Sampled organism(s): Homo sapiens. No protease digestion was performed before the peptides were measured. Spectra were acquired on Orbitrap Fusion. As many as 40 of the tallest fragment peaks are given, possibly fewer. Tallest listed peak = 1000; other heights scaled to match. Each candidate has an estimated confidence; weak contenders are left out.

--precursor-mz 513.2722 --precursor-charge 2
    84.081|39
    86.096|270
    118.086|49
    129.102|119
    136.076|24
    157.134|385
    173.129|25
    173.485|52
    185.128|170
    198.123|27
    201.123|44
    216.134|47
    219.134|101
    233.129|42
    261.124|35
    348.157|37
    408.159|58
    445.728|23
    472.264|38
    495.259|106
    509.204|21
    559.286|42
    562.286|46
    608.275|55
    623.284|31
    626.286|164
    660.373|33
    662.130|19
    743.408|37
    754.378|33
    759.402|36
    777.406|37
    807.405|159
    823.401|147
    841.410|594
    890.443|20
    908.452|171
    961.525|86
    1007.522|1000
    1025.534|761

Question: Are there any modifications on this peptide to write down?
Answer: Yes - oxidation on M7.

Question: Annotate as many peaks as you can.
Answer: 118.086 -> y1 +V, 219.134 -> y2 +T, 626.286 -> y5 +PYM[+15.9949], 754.378 -> y6 +K, 841.410 -> y7 +S, 185.128 -> b2 +AL, 660.373 -> b6, 807.405 -> b7 +M[+15.9949], 908.452 -> b8 +T, 201.123 -> y2-18, 348.157 -> y3-18, 562.286 -> y5-64, 608.275 -> y5-18, 823.401 -> y7-18, 743.408 -> b7-64, 890.443 -> b8-18, 445.728 -> b8-18(2+), 157.134 -> a2, 1025.534 -> precursor, 198.123 -> internal SK-18, 216.134 -> internal SK, 233.129 -> internal PY-28, 261.124 -> internal PY, 408.159 -> internal PYM[+15.9949], 509.204 -> internal PYM[+15.9949]T, 84.081 -> imm K-17, 86.096 -> imm L/I, 136.076 -> imm Y

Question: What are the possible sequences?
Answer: ALSKPYM[+15.9949]TV [0.99]

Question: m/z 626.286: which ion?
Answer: Ion: y5. m/z: 626.286. Corresponds to the last 5 residues (PYMTV), charge 1+.

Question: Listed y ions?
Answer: y1, y2, y5, y6 and y7.

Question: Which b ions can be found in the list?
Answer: b2, b6, b7 and b8.